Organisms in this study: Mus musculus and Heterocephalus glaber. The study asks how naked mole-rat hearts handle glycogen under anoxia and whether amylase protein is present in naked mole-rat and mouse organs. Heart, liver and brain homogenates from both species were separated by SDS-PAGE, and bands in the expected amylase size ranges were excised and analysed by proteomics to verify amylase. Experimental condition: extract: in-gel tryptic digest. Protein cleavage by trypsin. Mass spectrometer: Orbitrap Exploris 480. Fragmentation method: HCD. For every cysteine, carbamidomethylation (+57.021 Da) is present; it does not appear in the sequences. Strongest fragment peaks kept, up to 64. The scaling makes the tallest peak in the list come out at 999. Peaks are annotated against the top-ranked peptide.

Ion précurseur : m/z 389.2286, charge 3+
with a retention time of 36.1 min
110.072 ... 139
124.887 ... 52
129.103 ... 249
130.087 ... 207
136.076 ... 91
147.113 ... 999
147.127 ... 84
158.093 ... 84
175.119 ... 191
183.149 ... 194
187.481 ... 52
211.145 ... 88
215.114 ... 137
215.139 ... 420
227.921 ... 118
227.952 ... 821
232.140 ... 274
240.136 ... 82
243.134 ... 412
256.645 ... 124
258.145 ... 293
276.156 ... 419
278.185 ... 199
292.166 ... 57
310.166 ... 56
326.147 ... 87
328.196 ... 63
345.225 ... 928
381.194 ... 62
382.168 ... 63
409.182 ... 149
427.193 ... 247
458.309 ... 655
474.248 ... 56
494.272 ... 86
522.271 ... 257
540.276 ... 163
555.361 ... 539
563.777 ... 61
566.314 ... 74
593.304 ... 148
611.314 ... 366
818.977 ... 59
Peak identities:
- 175.119: y1 +R
- 232.140: y2 +G
- 345.225: y3 +L
- 458.309: y4 +L
- 555.361: y5 +P
- 278.185: y5^2
- 326.147: b3 +STH
- 427.193: b4 +T
- 540.276: b5 +L
- 611.314: b6 +A
- 158.093: y1-NH3
- 215.114: y2-NH3
- 328.196: y3-NH3
- 409.182: b4-H2O
- 522.271: b5-H2O
- 593.304: b6-H2O
- 183.149: int PL-CO
- 211.145: int PL
- 215.139: int TL
- 110.072: immonium H
Peptide call: STHTLAPLLGR
Estimated confidence: 0.99
Mods: none
Calculated monoisotopic mass: 1164.6615 Da
Precursor mass error: +2.1 ppm
Explained intensity: 54%
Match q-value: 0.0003
Species: Heterocephalus glaber
Order not shown by the fragments: S1-H3